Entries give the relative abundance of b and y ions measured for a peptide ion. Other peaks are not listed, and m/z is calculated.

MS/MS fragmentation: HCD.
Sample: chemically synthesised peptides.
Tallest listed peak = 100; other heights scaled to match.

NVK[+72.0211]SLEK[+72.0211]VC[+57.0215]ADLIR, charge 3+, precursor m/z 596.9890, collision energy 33
(175.119, 66) "y1"
(214.119, 18) "b2"
(288.203, 78) "y2"
(294.179, 4) "y5^2"
(401.287, 63) "y3"
(414.235, 75) "b3"
(472.258, 4) "b7^2"
(501.267, 32) "b4"
(516.314, 66) "y4"
(587.351, 100) "y5"
(614.351, 17) "b5"
(743.393, 54) "b6"
(943.509, 15) "b7"
(1042.578, 4) "b8"

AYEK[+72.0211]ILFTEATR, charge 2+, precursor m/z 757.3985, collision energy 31
(175.119, 13) "y1"
(235.108, 30) "b2"
(276.167, 5) "y2"
(347.204, 14) "y3"
(364.150, 12) "b3"
(419.227, 1) "y7^2"
(475.769, 1) "y8^2"
(476.246, 9) "y4"
(564.266, 28) "b4"
(575.827, 1) "y9^2"
(577.294, 33) "y5"
(640.348, 1) "y10^2"
(670.343, 1) "b11^2"
(677.350, 9) "b5"
(721.880, 1) "y11^2"
(724.362, 60) "y6"
(790.435, 5) "b6"
(837.446, 100) "y7"
(937.503, 1) "b7"
(950.531, 63) "y8"
(1038.551, 1) "b8"
(1150.647, 23) "y9"
(1279.689, 16) "y10"

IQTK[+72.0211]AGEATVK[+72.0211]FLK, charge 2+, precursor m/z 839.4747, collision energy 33
(147.113, 37) "y1"
(242.150, 66) "b2"
(260.197, 18) "y2"
(343.198, 25) "b3"
(407.265, 22) "y3"
(607.381, 63) "y4"
(807.497, 15) "y6"
(878.535, 19) "y7"
(1007.577, 14) "y8"
(1064.599, 88) "y9"
(1135.636, 100) "y10"
(1335.752, 23) "y11"
(1418.753, 14) "b12"
(1436.800, 40) "y12"

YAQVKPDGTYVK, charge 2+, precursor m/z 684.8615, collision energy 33
(147.113, 45) "y1"
(235.108, 26) "b2"
(246.181, 16) "y2"
(363.166, 68) "b3"
(409.245, 6) "y3"
(462.235, 14) "b4"
(567.314, 26) "y5"
(567.811, 9) "y10^2"
(603.330, 16) "y11^2"
(682.341, 8) "y6"
(779.393, 100) "y7"
(907.488, 51) "y8"
(960.479, 16) "b9"
(1006.557, 30) "y9"
(1123.542, 13) "b10"
(1134.615, 9) "y10"
(1205.652, 7) "y11"

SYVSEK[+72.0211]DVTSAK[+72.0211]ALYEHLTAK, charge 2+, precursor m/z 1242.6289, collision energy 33
(147.113, 43) "y1"
(218.150, 15) "y2"
(251.103, 100) "b2"
(319.198, 29) "y3"
(350.171, 23) "b3"
(569.341, 74) "y5"
(698.383, 22) "y6"
(861.446, 42) "y7"
(974.531, 36) "y8"
(1045.568, 63) "y9"
(1245.684, 37) "y10"
(1316.721, 21) "y11"
(1403.753, 62) "y12"
(1504.801, 86) "y13"
(1603.869, 28) "y14"
(1718.896, 40) "y15"

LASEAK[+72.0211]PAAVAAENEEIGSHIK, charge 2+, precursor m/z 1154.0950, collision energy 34
(185.128, 9) "b2"
(272.160, 25) "b3"
(397.256, 11) "y3"
(401.203, 32) "b4"
(472.240, 16) "b5"
(484.288, 7) "y4"
(541.309, 27) "y5"
(654.393, 15) "y6"
(783.436, 12) "y7"
(912.479, 6) "y8"
(1026.521, 19) "y9"
(1155.564, 14) "y10"
(1226.601, 22) "y11"
(1297.638, 41) "y12"
(1396.707, 17) "y13"
(1467.744, 9) "y14"
(1538.781, 11) "y15"
(1635.834, 100) "y16"

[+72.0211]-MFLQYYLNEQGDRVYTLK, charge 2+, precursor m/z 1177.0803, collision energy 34
(147.113, 13) "y1"
(204.069, 6) "b1"
(260.197, 7) "y2"
(351.137, 100) "b2"
(361.245, 5) "y3"
(464.221, 48) "b3"
(524.308, 5) "y4"
(592.280, 17) "b4"
(755.343, 20) "b5"
(779.477, 13) "y6"
(881.444, 3) "y14^2"
(951.526, 8) "y8"
(1002.015, 3) "y16^2"
(1075.549, 3) "y17^2"
(1079.584, 11) "y9"
(1208.627, 8) "y10"
(1322.670, 24) "y11"
(1435.754, 22) "y12"
(1598.817, 23) "y13"
(1761.881, 18) "y14"
(1889.939, 6) "y15"

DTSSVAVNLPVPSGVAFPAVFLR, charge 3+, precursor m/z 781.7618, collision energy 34
(175.119, 17) "y1"
(217.082, 13) "b2"
(288.203, 4) "y2"
(351.719, 15) "y6^2"
(391.146, 4) "b4"
(435.271, 9) "y3"
(490.214, 6) "b5"
(534.340, 7) "y4"
(561.251, 12) "b6"
(605.377, 10) "y5"
(630.859, 13) "y12^2"
(660.320, 6) "b7"
(702.430, 100) "y6"
(774.363, 4) "b8"
(849.498, 51) "y7"
(887.447, 23) "b9"
(920.535, 70) "y8"
(1019.604, 7) "y9"
(1076.625, 23) "y10"
(1083.568, 5) "b11"
(1163.657, 25) "y11"
(1260.710, 81) "y12"
(1456.831, 21) "y14"

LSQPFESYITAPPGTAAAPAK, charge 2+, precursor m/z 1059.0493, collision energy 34
(147.113, 5) "y1"
(201.123, 2) "b2"
(218.150, 3) "y2"
(315.203, 20) "y3"
(329.182, 3) "b3"
(386.240, 7) "y4"
(457.277, 5) "y5"
(528.314, 5) "y6"
(629.362, 3) "y7"
(686.383, 3) "y8"
(702.346, 3) "b6"
(783.436, 9) "y9"
(880.489, 100) "y10"
(951.526, 15) "y11"
(952.441, 1) "b8"
(1052.573, 24) "y12"
(1165.658, 12) "y13"
(1328.721, 5) "y14"
(1415.753, 7) "y15"
(1544.796, 2) "y16"
(1788.917, 2) "y18"

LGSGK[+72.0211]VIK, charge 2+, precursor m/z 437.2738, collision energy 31
(147.113, 70) "y1"
(171.113, 38) "b2"
(258.145, 11) "b3"
(260.197, 14) "y2"
(315.166, 3) "b4"
(352.221, 5) "y6^2"
(359.265, 6) "y3"
(559.381, 3) "y4"
(614.351, 7) "b6"
(616.403, 13) "y5"
(703.435, 33) "y6"
(727.435, 2) "b7"
(760.456, 100) "y7"

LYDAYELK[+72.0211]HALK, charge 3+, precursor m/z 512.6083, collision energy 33
(147.113, 55) "y1"
(260.197, 26) "y2"
(277.155, 22) "b2"
(331.234, 30) "y3"
(391.250, 8) "y6^2"
(392.182, 7) "b3"
(455.771, 9) "y7^2"
(463.219, 5) "b4"
(468.293, 66) "y4"
(537.303, 46) "y8^2"
(572.822, 25) "y9^2"
(626.282, 3) "b5"
(630.335, 43) "y10^2"
(668.409, 66) "y5"
(711.867, 17) "y11^2"
(755.325, 3) "b6"
(781.493, 85) "y6"
(910.536, 100) "y7"
(1073.599, 48) "y8"
(1144.636, 20) "y9"
(1259.663, 10) "y10"

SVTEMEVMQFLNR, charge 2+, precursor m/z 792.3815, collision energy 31
(175.119, 33) "y1"
(187.108, 42) "b2"
(288.155, 15) "b3"
(289.162, 21) "y2"
(402.246, 10) "y3"
(417.198, 28) "b4"
(548.238, 1) "b5"
(549.314, 18) "y4"
(584.286, 2) "y9^2"
(677.373, 67) "y5"
(776.349, 2) "b7"
(808.413, 100) "y6"
(907.482, 76) "y7"
(1036.524, 39) "y8"
(1167.565, 36) "y9"
(1296.608, 11) "y10"
(1397.655, 10) "y11"

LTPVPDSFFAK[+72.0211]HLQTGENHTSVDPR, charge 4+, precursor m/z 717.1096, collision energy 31
(175.119, 7) "y1"
(215.139, 11) "b2"
(272.172, 100) "y2"
(309.154, 1) "y8^3"
(312.192, 1) "b3"
(337.677, 1) "y6^2"
(387.199, 1) "y3"
(406.206, 1) "y7^2"
(411.260, 1) "b4"
(463.228, 1) "y8^2"
(527.749, 1) "y9^2"
(573.299, 1) "y5"
(606.784, 1) "y11^2"
(621.310, 1) "y16^3"
(670.813, 1) "y12^2"
(674.347, 3) "y6"
(706.864, 1) "b12^2"
(719.355, 1) "y18^3"
(727.355, 1) "y13^2"
(748.366, 1) "y19^3"
(794.057, 1) "b21^3"
(795.885, 2) "y14^2"
(811.406, 1) "y7"
(819.059, 3) "y21^3"
(852.082, 1) "y22^3"
(857.440, 1) "b8"
(865.422, 1) "b23^3"
(895.943, 1) "y15^2"
(925.449, 1) "y8"
(931.461, 4) "y16^2"
(1004.995, 1) "y17^2"
(1054.491, 1) "y9"
(1078.530, 1) "y18^2"
(1122.046, 1) "y19^2"
(1179.559, 1) "y20^2"
(1190.582, 1) "b21^2"
(1212.560, 1) "y11"
(1228.085, 2) "y21^2"
(1340.619, 1) "y12"
(1453.703, 1) "y13"
(1590.762, 1) "y14"

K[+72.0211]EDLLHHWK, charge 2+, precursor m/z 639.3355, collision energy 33
(147.113, 63) "y1"
(330.166, 40) "b2"
(333.192, 22) "y2"
(417.243, 4) "y6^2"
(445.193, 39) "b3"
(470.251, 19) "y3"
(558.277, 10) "b4"
(720.394, 100) "y5"
(833.478, 57) "y6"